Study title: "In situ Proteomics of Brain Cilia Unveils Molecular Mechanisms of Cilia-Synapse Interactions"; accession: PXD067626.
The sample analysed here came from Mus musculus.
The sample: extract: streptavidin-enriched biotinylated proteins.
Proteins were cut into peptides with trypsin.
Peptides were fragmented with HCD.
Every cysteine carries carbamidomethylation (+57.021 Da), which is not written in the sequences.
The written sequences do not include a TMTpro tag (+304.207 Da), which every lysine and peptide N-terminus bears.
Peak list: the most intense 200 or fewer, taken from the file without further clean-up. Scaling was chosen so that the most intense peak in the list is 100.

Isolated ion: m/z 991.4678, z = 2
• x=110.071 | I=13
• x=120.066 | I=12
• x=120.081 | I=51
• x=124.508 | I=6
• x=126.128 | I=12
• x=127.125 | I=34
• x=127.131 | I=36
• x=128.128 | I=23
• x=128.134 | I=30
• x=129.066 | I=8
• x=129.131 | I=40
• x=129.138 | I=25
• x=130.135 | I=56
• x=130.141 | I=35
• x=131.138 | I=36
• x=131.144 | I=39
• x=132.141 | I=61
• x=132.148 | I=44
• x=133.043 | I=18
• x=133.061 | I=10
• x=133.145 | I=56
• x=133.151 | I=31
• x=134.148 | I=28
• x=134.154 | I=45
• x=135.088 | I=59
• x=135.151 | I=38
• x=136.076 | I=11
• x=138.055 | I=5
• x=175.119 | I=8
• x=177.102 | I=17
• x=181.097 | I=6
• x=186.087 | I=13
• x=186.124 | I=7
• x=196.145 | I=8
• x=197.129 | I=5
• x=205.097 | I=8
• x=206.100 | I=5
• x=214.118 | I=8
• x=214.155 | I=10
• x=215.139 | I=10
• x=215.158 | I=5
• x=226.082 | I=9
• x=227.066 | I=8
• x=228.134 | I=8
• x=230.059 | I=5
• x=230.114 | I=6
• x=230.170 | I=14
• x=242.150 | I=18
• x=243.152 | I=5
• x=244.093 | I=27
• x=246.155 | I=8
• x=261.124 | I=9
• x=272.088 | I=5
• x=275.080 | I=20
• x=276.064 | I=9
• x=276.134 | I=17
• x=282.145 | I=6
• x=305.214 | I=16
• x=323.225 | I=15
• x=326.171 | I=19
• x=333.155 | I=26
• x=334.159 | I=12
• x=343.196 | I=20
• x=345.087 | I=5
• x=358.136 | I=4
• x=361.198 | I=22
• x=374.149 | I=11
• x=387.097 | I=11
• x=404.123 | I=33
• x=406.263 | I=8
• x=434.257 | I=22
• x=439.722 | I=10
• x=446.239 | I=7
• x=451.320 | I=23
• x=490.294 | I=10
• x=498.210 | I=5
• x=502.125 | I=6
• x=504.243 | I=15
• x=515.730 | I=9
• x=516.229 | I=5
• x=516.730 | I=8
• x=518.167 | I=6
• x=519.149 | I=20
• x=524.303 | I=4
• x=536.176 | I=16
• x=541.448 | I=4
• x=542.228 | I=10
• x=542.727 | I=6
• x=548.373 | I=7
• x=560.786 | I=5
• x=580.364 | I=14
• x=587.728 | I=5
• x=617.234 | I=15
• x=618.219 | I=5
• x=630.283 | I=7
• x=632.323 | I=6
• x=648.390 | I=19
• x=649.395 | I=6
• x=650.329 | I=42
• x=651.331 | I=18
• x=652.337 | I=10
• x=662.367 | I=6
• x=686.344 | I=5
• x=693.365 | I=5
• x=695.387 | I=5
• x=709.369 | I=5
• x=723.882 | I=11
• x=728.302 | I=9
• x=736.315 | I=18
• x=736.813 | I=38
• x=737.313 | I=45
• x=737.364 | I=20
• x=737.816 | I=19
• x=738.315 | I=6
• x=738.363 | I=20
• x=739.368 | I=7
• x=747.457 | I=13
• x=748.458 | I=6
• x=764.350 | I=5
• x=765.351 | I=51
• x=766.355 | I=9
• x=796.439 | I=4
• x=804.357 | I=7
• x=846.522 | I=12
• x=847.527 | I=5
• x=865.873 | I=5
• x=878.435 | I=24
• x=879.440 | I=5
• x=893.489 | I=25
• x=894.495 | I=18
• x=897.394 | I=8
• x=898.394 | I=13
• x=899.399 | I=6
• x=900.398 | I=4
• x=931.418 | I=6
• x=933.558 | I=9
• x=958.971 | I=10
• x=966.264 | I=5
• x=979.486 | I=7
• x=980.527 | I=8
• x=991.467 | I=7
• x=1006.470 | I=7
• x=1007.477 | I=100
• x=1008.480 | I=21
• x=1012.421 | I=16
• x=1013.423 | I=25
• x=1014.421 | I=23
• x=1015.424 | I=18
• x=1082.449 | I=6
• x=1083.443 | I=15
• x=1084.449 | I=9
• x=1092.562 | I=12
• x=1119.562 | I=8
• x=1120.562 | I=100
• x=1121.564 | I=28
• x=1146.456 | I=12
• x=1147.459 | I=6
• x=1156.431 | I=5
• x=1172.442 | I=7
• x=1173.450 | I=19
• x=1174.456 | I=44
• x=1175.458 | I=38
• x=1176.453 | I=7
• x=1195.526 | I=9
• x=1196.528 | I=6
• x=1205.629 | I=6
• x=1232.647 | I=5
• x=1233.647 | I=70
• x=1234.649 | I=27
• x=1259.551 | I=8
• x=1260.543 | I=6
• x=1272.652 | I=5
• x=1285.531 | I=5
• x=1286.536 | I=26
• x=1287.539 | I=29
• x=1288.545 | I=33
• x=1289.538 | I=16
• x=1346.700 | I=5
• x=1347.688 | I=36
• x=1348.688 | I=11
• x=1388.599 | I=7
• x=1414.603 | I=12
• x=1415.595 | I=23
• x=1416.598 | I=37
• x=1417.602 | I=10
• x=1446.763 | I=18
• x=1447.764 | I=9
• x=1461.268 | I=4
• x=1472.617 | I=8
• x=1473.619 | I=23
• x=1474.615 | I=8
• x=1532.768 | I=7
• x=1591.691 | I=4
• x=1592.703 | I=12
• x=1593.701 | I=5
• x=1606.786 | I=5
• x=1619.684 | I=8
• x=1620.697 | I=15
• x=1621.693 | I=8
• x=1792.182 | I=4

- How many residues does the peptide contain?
  14 residues long.

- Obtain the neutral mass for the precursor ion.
  (m/z − 1.00728) × 2 = 1980.921 Da.

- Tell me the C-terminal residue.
  Asparagine (N).

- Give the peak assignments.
  * 1007.48 = b6
* 1120.56 = b7
* 1233.65 = b8
* 132.14 = reporter ion
* 130.14 = reporter ion
* 133.15 = reporter ion
* 765.35 = b4
* 134.15 = reporter ion
* 132.15 = reporter ion
* 650.33 = b3
* 129.13 = reporter ion
* 131.14 = reporter ion
* 135.15 = reporter ion
* 1347.69 = b9
* 127.13 = reporter ion
* 131.14 = reporter ion
* 130.14 = reporter ion
* 127.13 = reporter ion
* 404.12 = QCD internal
* 133.15 = reporter ion
* 128.13 = reporter ion
* 134.15 = reporter ion
* 1121.56 = b7 M+1
* 1234.65 = b8 M+1
* 244.09 = y2-H2O
* 129.14 = reporter ion
* 878.44 = b5
* 128.13 = reporter ion
* 1008.48 = b6 M+1
* 519.15 = y4-NH3
* 133.04 = C(cam) immonium
* 1446.76 = b10
* 651.33 = b3 M+1
* 536.18 = y4
* 305.21 = tag ion
* 617.23 = y5-H2O
* 1620.70 = y13
* 126.13 = reporter ion
* 1092.56 = a7
* 374.15 = NVC internal
* 1348.69 = b9 M+1
* 652.34 = b3 M+2
* 490.29 = b2
* 1447.76 = b10 M+1
* 766.36 = b4 M+1
* 1621.69 = y13 M+1
* 979.49 = a6
* 991.47 = precursor^2
* 518.17 = y4-H2O
* 879.44 = b5 M+1
* 1606.79 = b11
* 618.22 = y5-NH3
* 358.14 = y3-H2O

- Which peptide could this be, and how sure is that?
  GQCDLELINVCNEN - 0.99